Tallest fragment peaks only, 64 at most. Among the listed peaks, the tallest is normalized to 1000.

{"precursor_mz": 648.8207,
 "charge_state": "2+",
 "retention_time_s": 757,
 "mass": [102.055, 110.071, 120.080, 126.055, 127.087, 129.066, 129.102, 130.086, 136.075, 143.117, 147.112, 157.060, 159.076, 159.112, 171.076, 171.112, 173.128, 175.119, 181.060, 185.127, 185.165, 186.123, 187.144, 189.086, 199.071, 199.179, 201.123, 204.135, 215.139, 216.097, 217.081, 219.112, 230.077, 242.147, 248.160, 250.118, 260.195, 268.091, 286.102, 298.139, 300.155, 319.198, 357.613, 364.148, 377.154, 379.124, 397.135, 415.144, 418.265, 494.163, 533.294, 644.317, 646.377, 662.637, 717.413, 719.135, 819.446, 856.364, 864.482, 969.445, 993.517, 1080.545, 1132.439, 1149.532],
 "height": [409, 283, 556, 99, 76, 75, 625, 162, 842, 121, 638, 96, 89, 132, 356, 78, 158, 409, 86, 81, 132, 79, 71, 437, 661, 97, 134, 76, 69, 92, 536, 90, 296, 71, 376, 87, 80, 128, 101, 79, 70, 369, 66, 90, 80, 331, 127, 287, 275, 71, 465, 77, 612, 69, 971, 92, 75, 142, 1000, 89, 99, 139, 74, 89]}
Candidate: ESSEFALDVATK, probability 99%
Mods: none | Formula: C56H89N13O22 | Mass error: +1.8 ppm | Share of listed intensity explained: 62%
Peak assignments: y1 147.112; y2 248.160; y3 319.198; y4 418.265; y5 533.294; y6 646.377; y7 717.413; y8 864.482; y9 993.517; y10 1080.545; b2 217.081; y1-H2O 129.102; y1-NH3 130.086; b2-H2O 199.071; b3-H2O 286.102; b4-H2O 415.144; a1 102.055; a2 189.086; int VA-CO 143.117; int VA 171.112; int AL 185.127; int FA 219.112; int ALD 300.155; int SEF 364.148; imm(F) 120.080

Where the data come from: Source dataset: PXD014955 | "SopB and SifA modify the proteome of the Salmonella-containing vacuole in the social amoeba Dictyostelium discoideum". Organisms in this study: Dictyostelium discoideum and Salmonella enterica subsp. enterica serovar Typhimurium str. 14028S. The sample: fraction: gel slice 3. The proteins had been digested by trypsin. Fragmentation by HCD; spectra measured on Q Exactive.